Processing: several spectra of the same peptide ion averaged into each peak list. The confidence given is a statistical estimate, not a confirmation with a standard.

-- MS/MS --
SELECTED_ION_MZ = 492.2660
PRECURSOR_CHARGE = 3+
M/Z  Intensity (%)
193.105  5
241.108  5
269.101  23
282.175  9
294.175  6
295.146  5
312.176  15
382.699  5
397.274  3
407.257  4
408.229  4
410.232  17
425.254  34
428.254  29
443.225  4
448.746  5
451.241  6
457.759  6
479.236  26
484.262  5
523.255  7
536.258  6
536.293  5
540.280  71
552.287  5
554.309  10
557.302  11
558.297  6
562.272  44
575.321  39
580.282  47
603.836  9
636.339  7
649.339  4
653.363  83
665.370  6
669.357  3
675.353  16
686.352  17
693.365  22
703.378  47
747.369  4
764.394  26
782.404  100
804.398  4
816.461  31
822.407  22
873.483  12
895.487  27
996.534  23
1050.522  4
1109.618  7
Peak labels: y2+ at 312.176; y3+ at 425.254; y4+ at 540.280; y5+ at 653.363; y6+ at 782.404; y7+ at 895.487; y8+ at 996.534; y9+ at 1109.618; y10++ at 603.836; y11++ at 669.357; b2+ at 269.101; b4+ at 479.236; b5+ at 580.282; b6+ at 693.365; b7+ at 822.407; b9+ at 1050.522; y2-NH3+ at 295.146; y3-NH3+ at 408.229; y4-NH3+ at 523.255; y5-NH3+ at 636.339; y6-H2O+ at 764.394; y6-H2O++ at 382.699; b5-H2O+ at 562.272; b6-H2O+ at 675.353; b7-H2O+ at 804.398; a2+ at 241.108; a4+ at 451.241; a5+ at 552.287; a6+ at 665.370; int MPLT at 443.225; int PLTIE at 554.309
Peptide matches:
1. HMPLTIELDLHR, confident
Modifications: none
Monoisotopic mass: 1473.7762 Da
Matched intensity: 71%
Bonds covered: 10 of 11
Residues whose order the peaks leave open: H11-R12

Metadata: Taxon: Zea mays. Which fragmentation method? CID.